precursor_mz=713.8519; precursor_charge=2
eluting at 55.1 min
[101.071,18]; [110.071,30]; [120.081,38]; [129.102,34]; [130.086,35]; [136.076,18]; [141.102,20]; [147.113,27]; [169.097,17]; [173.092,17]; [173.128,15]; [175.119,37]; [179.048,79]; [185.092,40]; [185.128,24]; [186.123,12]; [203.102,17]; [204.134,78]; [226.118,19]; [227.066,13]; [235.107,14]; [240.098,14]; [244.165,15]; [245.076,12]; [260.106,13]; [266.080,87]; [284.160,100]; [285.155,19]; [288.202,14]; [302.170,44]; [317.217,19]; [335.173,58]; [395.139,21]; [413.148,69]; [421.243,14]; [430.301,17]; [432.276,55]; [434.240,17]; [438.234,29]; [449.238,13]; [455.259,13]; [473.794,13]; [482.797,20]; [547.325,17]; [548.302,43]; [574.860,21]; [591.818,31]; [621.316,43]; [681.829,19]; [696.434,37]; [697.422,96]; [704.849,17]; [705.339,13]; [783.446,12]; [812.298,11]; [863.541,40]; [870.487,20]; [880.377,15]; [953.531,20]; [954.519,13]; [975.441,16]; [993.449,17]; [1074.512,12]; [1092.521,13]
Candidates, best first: {"EDSPQSHVLVM[Carbamidomethyl]K": "50%", "EDSPQSHVLVMK[Carbamidomethyl]": "25%"}
Precursor neutral mass: 1425.689 Da
Peak labels, taking the likeliest candidate: y2 (335.173) | y9++ (548.302) | y1-NH3 (130.086) | y1-H2O (129.102) | y10++ (591.818) | imm. H (110.071) | y1 (147.113) | y7 (870.487) | imm. Q (101.071) | prec-H2O++ (704.849) | y3 (434.240) | b9 (993.449) | y4 (547.325) | b9-H2O (975.441) | b8 (880.377) | b10 (1092.521) | prec-NH3++ (705.339) | b2-H2O (227.066) | y6 (783.446) | b2 (245.076) | b10-H2O (1074.512)

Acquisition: Sample source (organism): Mus musculus. Sample details: genotype: wild type. The proteins underwent trypsin digestion. Mass spectrometer Q Exactive Plus, fragmentation HCD.